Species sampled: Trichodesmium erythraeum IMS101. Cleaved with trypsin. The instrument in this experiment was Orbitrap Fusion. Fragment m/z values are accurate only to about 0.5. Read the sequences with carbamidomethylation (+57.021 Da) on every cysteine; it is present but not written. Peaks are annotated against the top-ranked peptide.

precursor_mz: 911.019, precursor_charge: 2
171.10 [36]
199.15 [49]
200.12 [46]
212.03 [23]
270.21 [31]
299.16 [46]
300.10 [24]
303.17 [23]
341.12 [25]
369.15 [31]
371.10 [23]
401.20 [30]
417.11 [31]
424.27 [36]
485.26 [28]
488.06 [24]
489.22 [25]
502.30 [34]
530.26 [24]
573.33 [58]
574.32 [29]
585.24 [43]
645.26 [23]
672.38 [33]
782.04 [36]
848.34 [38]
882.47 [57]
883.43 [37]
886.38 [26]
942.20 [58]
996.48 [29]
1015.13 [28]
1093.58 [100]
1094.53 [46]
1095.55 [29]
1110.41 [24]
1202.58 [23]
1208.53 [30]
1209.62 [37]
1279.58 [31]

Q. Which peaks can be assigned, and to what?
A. y6 = 502.30, y7 = 573.33, y8 = 672.38, y10 = 882.47, y11 = 996.48, y12 = 1093.58, y13 = 1208.53, b2 = 199.15, b4 = 369.15, y3-H2O = 299.16, y6-NH3 = 485.26, a2 = 171.10, a4 = 341.12, y7+i = 574.32, y10+i = 883.43, y12+i = 1094.53

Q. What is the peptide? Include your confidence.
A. VVIGMIDPNPLVAGAGVAK (0.99)

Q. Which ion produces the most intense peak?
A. For m/z 1093.58, the assignment is y12: the last 12 residues (PNPLVAGAGVAK), charge 1+.

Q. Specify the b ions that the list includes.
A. b2 and b4.

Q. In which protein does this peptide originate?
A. Riboflavin biosynthesis protein RibD (Tery_1661, Q114Z2), residues 107 to 125.

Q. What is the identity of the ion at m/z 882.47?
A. The peak at m/z 882.47 is assigned to y10, which represents the last 10 residues (PLVAGAGVAK), charge 1+.